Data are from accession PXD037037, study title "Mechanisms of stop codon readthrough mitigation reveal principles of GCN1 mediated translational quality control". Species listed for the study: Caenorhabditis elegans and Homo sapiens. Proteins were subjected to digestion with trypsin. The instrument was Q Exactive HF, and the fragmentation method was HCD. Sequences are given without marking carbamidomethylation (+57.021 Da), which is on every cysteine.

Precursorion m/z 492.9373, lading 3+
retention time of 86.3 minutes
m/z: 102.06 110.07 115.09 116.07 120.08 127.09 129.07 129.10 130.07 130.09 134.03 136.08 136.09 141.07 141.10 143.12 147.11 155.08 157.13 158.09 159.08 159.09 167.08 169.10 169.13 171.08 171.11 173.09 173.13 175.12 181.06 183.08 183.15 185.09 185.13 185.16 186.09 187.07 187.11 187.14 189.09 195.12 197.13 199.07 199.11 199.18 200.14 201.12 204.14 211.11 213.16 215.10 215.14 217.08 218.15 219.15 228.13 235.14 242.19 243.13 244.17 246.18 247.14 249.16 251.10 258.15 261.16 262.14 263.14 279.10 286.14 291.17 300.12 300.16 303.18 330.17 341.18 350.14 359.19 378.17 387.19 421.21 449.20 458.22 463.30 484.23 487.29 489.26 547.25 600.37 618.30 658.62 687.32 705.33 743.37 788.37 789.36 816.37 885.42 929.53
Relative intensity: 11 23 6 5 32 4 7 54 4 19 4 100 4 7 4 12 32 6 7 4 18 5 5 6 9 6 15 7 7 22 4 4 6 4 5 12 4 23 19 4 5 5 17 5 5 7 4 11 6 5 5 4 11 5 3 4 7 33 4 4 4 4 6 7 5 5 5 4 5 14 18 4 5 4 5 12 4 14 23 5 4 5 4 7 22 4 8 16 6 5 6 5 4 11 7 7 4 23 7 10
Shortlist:
1. VYDAVITDIKPDK | confident
Molecular formula: C67H109N15O22 | Error: +2.0 ppm | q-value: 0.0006 | Stretches of unproven order: V1-Y2, I6-D8
Fragment matches: y1-H2O = 129.10; y1-NH3 = 130.09; Y immonium = 136.08; y1 = 147.11; a2 = 235.14; y2 = 262.14; b2 = 263.14; internal-DAV = 286.14; internal-ITD = 330.17; y3-H2O = 341.18; internal-YDA = 350.14; y3 = 359.19; b3 = 378.17; a4 = 421.21; b4 = 449.20; y4 = 487.29; y5 = 600.37; y8 = 929.53